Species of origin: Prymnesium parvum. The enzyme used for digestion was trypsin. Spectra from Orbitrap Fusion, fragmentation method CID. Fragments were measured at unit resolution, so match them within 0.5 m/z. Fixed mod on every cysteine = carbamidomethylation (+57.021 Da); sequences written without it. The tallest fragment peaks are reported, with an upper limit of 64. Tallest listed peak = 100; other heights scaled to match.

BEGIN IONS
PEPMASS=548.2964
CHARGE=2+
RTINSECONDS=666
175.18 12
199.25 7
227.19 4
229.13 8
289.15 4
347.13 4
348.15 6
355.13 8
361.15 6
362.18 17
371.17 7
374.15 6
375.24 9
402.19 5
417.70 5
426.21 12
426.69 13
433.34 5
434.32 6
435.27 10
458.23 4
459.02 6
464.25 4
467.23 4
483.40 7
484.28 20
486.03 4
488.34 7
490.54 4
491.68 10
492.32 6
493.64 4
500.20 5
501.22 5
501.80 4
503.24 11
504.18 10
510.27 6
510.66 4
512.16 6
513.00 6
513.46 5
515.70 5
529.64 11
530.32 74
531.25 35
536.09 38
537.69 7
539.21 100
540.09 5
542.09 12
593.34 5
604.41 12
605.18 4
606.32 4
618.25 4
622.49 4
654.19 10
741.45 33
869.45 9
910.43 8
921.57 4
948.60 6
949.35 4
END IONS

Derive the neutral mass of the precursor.
Applying (m/z − 1.00728) × 2 yields 1094.578 Da.

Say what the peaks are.
m/z 175.18: y1 +R
m/z 375.24: y3 +AE
m/z 503.24: y4 +Q
m/z 604.41: y5 +T
m/z 741.45: y6 +H
m/z 869.45: y7 +Q
m/z 435.27: y7^2
m/z 491.68: y8^2 +L
m/z 227.19: b2 +LL
m/z 492.32: b4 +QH
m/z 593.34: b5 +T
m/z 921.57: b8 +QAE
m/z 362.18: y6-18^2
m/z 426.21: y7-18^2
m/z 199.25: a2
m/z 539.21: prec-18^2

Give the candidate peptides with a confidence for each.
LLQHTQAER
Probability: 0.99

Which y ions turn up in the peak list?
y1, y3, y4, y5, y6, y7 and y8.

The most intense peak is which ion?
The annotation at m/z 539.21 is prec-18^2, which stands for the whole peptide after loss of water.